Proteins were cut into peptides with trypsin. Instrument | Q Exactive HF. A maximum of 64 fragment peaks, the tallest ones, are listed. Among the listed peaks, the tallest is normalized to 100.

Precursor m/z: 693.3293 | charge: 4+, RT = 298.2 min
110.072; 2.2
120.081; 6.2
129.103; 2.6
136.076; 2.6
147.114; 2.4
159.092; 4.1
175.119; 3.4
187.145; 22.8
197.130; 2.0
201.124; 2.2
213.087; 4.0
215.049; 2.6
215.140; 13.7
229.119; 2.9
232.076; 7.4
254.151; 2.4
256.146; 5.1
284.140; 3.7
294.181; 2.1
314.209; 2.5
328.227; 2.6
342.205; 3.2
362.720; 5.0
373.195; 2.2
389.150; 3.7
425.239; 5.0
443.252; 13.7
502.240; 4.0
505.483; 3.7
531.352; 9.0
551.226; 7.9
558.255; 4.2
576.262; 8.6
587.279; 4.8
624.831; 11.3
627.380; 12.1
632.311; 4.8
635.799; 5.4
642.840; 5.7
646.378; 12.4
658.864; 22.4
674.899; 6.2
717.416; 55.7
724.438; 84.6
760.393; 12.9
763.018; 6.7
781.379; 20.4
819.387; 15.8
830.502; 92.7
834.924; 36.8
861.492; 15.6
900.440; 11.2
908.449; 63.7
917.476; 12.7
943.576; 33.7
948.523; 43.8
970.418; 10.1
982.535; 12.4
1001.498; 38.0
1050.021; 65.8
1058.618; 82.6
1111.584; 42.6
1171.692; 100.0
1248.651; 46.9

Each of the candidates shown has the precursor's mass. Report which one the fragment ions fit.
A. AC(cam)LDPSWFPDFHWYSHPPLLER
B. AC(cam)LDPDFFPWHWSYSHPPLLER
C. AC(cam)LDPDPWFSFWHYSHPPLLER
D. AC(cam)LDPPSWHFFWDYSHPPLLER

C, namely AC(cam)LDPDPWFSFWHYSHPPLLER. b and y ions matched: 8 for A, 9 for B, 14 for C and 8 for D.

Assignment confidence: 0.99
Fragment annotation: 110.072 (immonium H), 120.081 (immonium F), 136.076 (immonium Y), 159.092 (immonium W), 175.119 (y1), 201.124 (internal LD-CO), 213.087 (internal DP), 229.119 (internal LD), 232.076 (b2), 256.146 (internal PW-CO), 284.140 (internal PW), 362.720 (y6^2), 389.150 (internal C(cam)LD), 624.831 (y10^2), 627.380 (y5), 724.438 (y6), 834.924 (y13^2), 861.492 (y7), 908.449 (y14^2), 948.523 (y8), 1001.498 (y15^2), 1050.021 (y16^2), 1111.584 (y9), 1248.651 (y10)